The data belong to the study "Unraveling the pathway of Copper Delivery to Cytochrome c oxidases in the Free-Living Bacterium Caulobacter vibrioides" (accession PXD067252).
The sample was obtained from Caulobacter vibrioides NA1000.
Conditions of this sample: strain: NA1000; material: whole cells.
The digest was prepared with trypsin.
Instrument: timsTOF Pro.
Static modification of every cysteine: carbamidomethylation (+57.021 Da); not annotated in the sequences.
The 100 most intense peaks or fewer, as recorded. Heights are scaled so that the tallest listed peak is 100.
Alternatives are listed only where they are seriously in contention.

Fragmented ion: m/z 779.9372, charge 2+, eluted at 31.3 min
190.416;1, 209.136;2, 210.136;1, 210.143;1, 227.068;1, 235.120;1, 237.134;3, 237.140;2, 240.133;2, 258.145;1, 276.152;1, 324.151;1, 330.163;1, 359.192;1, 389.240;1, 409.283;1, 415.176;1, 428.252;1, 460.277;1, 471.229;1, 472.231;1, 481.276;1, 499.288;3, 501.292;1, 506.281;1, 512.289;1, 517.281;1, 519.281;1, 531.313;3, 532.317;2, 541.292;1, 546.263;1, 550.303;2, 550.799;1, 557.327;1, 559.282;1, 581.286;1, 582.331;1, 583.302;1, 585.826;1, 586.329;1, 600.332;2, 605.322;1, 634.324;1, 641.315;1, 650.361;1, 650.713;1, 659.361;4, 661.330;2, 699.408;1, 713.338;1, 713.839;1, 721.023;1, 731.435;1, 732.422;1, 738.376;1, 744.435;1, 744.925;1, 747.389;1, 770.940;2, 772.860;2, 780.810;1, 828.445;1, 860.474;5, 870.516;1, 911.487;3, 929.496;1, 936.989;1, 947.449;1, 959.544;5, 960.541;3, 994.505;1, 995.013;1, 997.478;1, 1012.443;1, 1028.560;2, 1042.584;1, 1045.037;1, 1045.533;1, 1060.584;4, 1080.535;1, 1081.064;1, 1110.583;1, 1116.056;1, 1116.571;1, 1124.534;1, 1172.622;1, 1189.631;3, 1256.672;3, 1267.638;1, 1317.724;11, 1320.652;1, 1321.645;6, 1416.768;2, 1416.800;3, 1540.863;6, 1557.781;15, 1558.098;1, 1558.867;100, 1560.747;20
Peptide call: AAVKETVETVAALEK
Reliability: 0.99
PTMs: none
Formula: C68H119N17O24
Monoisotopic mass: 1557.8614 Da
Explained intensity: 62%
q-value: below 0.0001
Marked peaks: 276.15 -> y2 | 389.24 -> y3 | 460.28 -> y4 | 531.31 -> y5 | 731.44 -> y7 | 860.47 -> y8 | 959.54 -> y9 | 1060.58 -> y10 | 1189.63 -> y11 | 1317.72 -> y12 | 659.36 -> y12++ | 1416.80 -> y13 | 499.29 -> b5 | 600.33 -> b6 | 699.41 -> b7 | 828.45 -> b8 | 929.50 -> b9 | 1028.56 -> b10 | 550.30 -> b11++ | 585.83 -> b12++ | 258.15 -> y2-H2O | 1042.58 -> y10-H2O | 1172.62 -> y11-NH3 | 650.36 -> y12-H2O++ | 481.28 -> b5-H2O | 582.33 -> b6-H2O | 583.30 -> b6-NH3 | 911.49 -> b9-H2O | 541.29 -> b11-H2O++ | 770.94 -> precursor-H2O++ | 1558.87 -> precursor | 330.16 -> ETV internal | 359.19 -> KET internal | 428.25 -> AVKE internal | 532.32 -> y5 M+1 | 550.80 -> b11++ M+1 | 586.33 -> b12++ M+1 | 960.54 -> y9 M+1